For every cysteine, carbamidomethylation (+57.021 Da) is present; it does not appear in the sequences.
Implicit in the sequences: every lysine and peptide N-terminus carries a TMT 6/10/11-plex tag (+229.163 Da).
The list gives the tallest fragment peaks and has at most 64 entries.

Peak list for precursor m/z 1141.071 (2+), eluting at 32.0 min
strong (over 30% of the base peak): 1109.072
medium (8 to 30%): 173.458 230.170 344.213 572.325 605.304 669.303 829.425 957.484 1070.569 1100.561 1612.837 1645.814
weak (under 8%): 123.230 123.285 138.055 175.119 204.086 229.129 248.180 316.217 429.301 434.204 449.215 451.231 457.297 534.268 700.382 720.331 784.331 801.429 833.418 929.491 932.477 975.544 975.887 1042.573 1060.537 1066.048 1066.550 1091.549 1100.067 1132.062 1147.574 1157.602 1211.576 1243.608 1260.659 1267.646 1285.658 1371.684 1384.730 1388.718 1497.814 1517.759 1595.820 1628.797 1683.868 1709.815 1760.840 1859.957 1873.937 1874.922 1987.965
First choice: NLDQEQLSQVLDAM(ox)FER (almost certain)
Theoretical neutral mass: 2280.1259 Da
Share of listed intensity explained: 82%
Bonds covered: 15 of 16
Source protein: cAMP-dependent protein kinase type II-alpha regulatory subunit (PRKAR2A, P13861)
Residues: 142-158
Measured neutral mass: 2280.127 Da
Order taken from the database: F15-E16
Assignments:
1109.072,precursor-CH4SO++
572.325,b3
605.304,y5-CH4SO
957.484,b6
829.425,b5
230.170,tag ion
344.213,b1
1070.569,b7
1612.837,b12
669.303,y5
1645.814,y14-CH4SO
175.119,y1
700.382,b4
1147.574,y10-CH4SO
1285.658,b9
457.297,b2
1384.730,b10
1157.602,b8
1388.718,y12-CH4SO
1760.840,y15-CH4SO
1132.062,precursor-H2O++
1517.759,y13-CH4SO
1260.659,y11-CH4SO
429.301,a2
1497.814,b11
929.491,a6
801.429,a5
833.418,y7-CH4SO
1709.815,y14
451.231,y3
932.477,y8-CH4SO
316.217,a1
1060.537,y9-CH4SO
720.331,y6-CH4SO
784.331,y6
1211.576,y10
434.204,y3-NH3
1042.573,a7
1873.937,y16-CH4SO
1267.646,b9-H2O
1595.820,b12-NH3
1683.868,b13
534.268,y4-CH4SO

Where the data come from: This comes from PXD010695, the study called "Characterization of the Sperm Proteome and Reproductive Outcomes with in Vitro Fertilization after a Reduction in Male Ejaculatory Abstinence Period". Sample source (organism): Homo sapiens. Experimental condition: material: sperm from semen; clinical group: normal. enzyme=trypsin. Acquisition: HCD on Orbitrap Fusion.